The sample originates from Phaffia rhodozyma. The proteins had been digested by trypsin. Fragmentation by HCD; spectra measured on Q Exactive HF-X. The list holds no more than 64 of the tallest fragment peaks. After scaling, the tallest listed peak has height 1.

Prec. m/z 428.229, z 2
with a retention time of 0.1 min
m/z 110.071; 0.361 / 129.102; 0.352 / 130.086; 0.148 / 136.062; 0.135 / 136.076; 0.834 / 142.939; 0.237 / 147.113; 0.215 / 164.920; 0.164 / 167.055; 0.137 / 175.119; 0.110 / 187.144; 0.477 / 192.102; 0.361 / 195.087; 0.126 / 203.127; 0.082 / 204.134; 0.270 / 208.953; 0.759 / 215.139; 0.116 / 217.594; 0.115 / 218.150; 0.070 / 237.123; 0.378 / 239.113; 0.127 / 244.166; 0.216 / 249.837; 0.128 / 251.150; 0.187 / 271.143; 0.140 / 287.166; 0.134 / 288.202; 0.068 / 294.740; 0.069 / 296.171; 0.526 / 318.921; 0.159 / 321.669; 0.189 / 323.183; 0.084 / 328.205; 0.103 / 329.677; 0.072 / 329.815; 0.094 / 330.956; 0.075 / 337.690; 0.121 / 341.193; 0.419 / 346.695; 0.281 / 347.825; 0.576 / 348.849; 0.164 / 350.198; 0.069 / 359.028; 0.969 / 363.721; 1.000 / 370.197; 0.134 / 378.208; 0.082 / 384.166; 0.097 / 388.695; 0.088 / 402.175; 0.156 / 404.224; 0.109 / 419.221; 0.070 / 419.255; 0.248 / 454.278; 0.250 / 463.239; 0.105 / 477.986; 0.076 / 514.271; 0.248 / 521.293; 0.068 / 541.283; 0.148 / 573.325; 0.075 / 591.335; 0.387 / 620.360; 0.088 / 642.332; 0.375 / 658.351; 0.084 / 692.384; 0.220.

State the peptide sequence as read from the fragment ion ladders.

Precursor m/z 428.229 at 2+ works out to 854.443 Da neutral mass.

Series: y; read from: C-terminus; start: water plus a proton (19.018):
y1 147.113: +128.095 = K
y2 204.134: +57.021 = G
y3 341.193: +137.059 = H
y4 454.278: +113.085 = L/I
y5 591.335: +137.057 = H
y6 692.384: +101.049 = T
Last y ion to MH+: 163.07 = Y

Assigned peptide YTHLHGK, theoretical mass 854.440 Da. The steps do not tell L from I, so the letters chosen there are not shown by the ladders.

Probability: 99%
What each peak is: 147.113 (y1); 204.134 (y2); 341.193 (y3); 454.278 (y4); 591.335 (y5); 296.171 (y5++); 692.384 (y6); 346.695 (y6++); 402.175 (b3); 129.102 (y1-H2O); 130.086 (y1-NH3); 323.183 (y3-H2O); 337.690 (y6-H2O++); 384.166 (b3-H2O); 237.123 (a2); 419.221 (parent-H2O++); 110.071 (imm H); 136.076 (imm Y)